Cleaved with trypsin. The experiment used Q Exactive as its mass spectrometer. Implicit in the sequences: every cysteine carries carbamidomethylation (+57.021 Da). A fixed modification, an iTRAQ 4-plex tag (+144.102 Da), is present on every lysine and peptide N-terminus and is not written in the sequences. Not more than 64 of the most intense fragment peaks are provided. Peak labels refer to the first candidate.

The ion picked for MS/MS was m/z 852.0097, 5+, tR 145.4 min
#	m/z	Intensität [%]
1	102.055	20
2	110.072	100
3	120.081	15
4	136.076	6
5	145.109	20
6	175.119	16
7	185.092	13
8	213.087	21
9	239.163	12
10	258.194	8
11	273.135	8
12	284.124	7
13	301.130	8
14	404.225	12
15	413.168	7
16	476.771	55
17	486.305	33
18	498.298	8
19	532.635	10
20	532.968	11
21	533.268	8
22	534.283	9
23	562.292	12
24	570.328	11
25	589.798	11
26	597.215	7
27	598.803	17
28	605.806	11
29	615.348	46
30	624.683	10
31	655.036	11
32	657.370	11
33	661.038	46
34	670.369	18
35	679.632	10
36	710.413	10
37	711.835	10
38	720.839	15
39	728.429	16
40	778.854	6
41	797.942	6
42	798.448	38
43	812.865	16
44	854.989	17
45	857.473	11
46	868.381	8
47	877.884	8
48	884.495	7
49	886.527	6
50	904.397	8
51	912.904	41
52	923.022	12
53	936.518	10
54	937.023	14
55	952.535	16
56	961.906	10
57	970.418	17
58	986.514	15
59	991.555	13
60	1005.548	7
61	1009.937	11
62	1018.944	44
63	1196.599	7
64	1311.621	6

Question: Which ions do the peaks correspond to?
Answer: 102.055 [immonium E], 110.072 [immonium H], 120.081 [immonium F], 136.076 [immonium Y], 145.109 [cleaved tag], 175.119 [y1], 185.092 [internal PD-28], 213.087 [internal PD], 258.194 [b1], 273.135 [internal YH-28], 284.124 [internal PDA], 301.130 [internal YH], 404.225 [y3], 413.168 [internal PDAE], 476.771 [y6^2], 486.305 [b3], 532.635 [b11^3], 532.968 [b11^3+i], 533.268 [y4], 534.283 [y7^2], 562.292 [b8^2], 570.328 [b12^3], 589.798 [y8-18^2], 598.803 [y8^2], 605.806 [b9^2], 615.348 [b4], 624.683 [b13^3], 670.369 [b14^3], 710.413 [b5-18], 711.835 [y10-18^2], 720.839 [y10^2], 728.429 [b5], 798.448 [b11^2], 812.865 [y12-98^2], 854.989 [b12^2], 857.473 [b6], 912.904 [y14-98^2], 936.518 [b13^2], 937.023 [b13^2+i], 952.535 [y6], 970.418 [y15-98^2], 986.514 [b7], 1018.944 [y16-98^2], 1196.599 [y8], 1311.621 [y9]

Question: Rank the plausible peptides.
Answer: ILDEIEEHSIKIYHLPDAES[Phospho]DEDEDFKEQTR - 0.99

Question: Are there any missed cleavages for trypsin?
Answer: 2 missed: after K11 and K27.